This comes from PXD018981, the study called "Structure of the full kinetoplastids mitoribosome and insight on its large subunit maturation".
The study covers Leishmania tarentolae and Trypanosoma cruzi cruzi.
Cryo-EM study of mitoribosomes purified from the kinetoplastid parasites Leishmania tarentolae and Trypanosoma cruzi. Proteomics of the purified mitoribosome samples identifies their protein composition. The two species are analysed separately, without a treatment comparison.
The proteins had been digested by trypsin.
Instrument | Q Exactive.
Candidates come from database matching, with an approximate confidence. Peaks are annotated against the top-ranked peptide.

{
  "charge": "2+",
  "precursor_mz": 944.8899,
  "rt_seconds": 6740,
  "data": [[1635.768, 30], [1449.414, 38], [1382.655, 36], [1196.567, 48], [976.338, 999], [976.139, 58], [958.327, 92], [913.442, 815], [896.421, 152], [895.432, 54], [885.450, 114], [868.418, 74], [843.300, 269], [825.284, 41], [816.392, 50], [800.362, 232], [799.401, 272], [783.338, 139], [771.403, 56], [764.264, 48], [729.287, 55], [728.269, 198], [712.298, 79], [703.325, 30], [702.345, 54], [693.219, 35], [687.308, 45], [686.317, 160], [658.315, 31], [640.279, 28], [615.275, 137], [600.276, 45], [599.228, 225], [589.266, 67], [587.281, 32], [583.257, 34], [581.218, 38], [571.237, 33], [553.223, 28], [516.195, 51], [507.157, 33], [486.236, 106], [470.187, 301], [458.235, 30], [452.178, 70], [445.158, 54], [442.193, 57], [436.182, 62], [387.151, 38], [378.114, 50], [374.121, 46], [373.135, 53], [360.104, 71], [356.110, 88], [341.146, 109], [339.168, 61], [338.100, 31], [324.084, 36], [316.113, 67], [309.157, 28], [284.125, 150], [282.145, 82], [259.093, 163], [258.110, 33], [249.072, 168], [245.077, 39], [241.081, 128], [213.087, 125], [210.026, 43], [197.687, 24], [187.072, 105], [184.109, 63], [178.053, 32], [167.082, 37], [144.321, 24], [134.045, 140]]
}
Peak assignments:
  134.045 y_1
  184.109 a_2
  187.072 internal DA
  213.087 internal PD
  241.081 internal EE-H2O
  245.077 internal ED
  249.072 y_2
  258.110 internal AGE
  259.093 internal EE
  282.145 internal PPS
  284.125 internal PDA
  309.157 b_3
  316.113 internal GEE
  339.168 internal PPSG
  341.146 internal PDAG
  356.110 internal EED-H2O
  360.104 y_3-H2O
  373.135 internal DAGE
  374.121 internal EED
  378.114 y_3
  387.151 internal AGEE
  436.182 b_5-NH3
  445.158 internal GEEE
  470.187 internal PDAGE
  486.236 internal PPSGF
  507.157 y_4
  583.257 b_6-NH3
  589.266 internal PSGFEA
  599.228 internal PDAGEE
  600.276 b_6
  615.275 internal PPSGFE
  693.219 y_6
  712.298 b_7-NH3
  764.264 y_7
  783.338 b_8-NH3
  800.362 b_8
  885.450 a_9
  895.432 b_9-H2O
  896.421 b_9-NH3
  913.442 b_9
  958.327 y_9-H2O
  976.338 y_9
  1196.567 b_12
First choice: NPPSGFEAIPDAGEEEDD
Confidence in the match: high
Modifications: none
Precursor mass error: +0.3 ppm
Share of listed intensity explained: 73%
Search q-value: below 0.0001
From protein: Uncharacterized protein (LtaPh_2701800, A0A640KK98)
Protein positions: 162-179
Taxon: Leishmania tarentolae
Measured neutral mass: 1887.765 Da